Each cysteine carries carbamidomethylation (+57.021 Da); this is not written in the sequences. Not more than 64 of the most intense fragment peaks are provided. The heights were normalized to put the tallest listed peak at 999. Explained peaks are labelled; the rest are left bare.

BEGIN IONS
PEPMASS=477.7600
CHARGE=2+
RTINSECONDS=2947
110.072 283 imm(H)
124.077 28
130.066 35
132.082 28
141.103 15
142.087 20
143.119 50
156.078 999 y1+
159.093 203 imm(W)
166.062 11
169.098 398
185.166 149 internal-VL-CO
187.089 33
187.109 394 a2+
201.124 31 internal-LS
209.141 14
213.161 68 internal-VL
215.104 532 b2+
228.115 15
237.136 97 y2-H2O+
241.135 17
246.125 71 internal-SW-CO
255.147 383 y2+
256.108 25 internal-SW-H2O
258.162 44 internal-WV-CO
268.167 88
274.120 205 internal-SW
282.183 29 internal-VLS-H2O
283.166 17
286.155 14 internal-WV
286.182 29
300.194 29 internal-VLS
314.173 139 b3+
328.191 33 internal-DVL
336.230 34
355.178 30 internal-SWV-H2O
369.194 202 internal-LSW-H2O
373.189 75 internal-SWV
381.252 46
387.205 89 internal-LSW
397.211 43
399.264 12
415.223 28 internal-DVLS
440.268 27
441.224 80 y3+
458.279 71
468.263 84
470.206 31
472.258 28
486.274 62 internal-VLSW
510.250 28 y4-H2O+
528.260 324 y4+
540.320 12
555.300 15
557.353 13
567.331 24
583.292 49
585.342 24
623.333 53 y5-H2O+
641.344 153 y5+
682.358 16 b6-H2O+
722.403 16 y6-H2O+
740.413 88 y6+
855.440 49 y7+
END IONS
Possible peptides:
#1 VDVLSWVH	0.99
PTMs: none
Formula: C45H67N11O12
Monoisotopic mass: 953.4971 Da
Matched intensity: 79%
Bond coverage: 7 of 7
Residues the ladder does not order: none

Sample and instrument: Material from Homo sapiens was analysed. Fragmentation by HCD.